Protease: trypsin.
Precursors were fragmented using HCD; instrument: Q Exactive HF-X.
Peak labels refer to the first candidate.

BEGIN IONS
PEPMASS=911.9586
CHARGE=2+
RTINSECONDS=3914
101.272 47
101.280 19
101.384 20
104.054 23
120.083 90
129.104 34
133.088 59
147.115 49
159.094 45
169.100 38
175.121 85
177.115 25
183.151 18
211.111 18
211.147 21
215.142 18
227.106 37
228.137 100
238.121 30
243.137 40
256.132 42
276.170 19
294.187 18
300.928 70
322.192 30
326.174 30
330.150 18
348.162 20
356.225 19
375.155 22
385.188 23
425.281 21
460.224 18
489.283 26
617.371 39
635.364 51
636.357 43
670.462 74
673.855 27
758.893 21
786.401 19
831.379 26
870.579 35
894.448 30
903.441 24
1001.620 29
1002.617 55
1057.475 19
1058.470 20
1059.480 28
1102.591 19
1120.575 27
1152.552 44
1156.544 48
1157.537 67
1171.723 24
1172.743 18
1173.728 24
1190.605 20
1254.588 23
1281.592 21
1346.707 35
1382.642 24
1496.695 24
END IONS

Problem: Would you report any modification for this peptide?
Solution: Yes; carbamidomethylation on C7.

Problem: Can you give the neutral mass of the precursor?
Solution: A neutral mass of 1821.903 Da follows from (m/z − 1.00728) × 2.

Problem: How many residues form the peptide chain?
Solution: A total of 16 residues.

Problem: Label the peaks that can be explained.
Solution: 175.121 y1, 276.170 y2, 489.283 y5, 636.357 y6, 1152.552 y10, 1281.592 y11, 1382.642 y12, 1496.695 y13, 228.137 b2, 831.379 b7, 211.111 b2-NH3, 903.441 parent-NH3 2+, 120.083 immonium F

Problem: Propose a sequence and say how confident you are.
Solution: INVNTEC(+57.02)QEVFAAATR
ID confidence: 0.99

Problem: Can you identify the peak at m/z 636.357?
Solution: The ion at m/z 636.357 is y6, corresponding to the last 6 residues (FAAATR), charge 1+.

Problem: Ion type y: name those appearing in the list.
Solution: y1, y2, y5, y6, y10, y11, y12 and y13.

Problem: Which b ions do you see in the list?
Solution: b2 and b7.

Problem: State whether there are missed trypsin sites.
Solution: Zero.